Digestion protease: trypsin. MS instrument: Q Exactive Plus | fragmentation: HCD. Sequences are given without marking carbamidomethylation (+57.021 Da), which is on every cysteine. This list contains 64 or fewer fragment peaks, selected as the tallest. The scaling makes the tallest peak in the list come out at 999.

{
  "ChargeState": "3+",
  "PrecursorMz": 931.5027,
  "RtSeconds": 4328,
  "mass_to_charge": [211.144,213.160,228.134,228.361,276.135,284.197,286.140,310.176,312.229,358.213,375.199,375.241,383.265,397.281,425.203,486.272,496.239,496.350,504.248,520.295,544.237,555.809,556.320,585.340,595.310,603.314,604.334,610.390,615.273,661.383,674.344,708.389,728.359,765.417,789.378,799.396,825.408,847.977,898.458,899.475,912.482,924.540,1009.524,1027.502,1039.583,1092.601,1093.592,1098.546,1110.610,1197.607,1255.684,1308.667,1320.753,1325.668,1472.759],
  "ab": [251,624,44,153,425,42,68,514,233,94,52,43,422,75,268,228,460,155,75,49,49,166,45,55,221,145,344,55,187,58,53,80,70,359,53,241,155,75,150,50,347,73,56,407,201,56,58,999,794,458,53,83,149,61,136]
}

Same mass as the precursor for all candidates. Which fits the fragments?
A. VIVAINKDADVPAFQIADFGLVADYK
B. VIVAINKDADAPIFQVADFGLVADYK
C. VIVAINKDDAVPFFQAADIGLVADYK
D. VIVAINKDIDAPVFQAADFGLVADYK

Final answer: B, VIVAINKDADAPIFQVADFGLVADYK.

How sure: high, 99%
Identified fragments:
211.144,internal PI
213.160,b2
228.134,internal IN
276.135,internal FQ
284.197,internal IVA
286.140,internal VAD
310.176,y2
312.229,b3
358.213,internal PIF
383.265,b4
397.281,internal IVAI
425.203,y3
486.272,internal PIFQ
496.239,y4
496.350,b5
520.295,b10 2+
555.809,b11 2+
585.340,internal PIFQV
595.310,y5
604.334,b12 2+
610.390,b6
708.389,y6
728.359,y13-NH3 2+
765.417,y7
847.977,b16 2+
912.482,y8
924.540,b9
1027.502,y9
1039.583,b10
1092.601,b11-H2O
1093.592,b11-NH3
1098.546,y10
1110.610,b11
1197.607,y11
1308.667,y12-NH3
1320.753,b13
1325.668,y12
1472.759,y13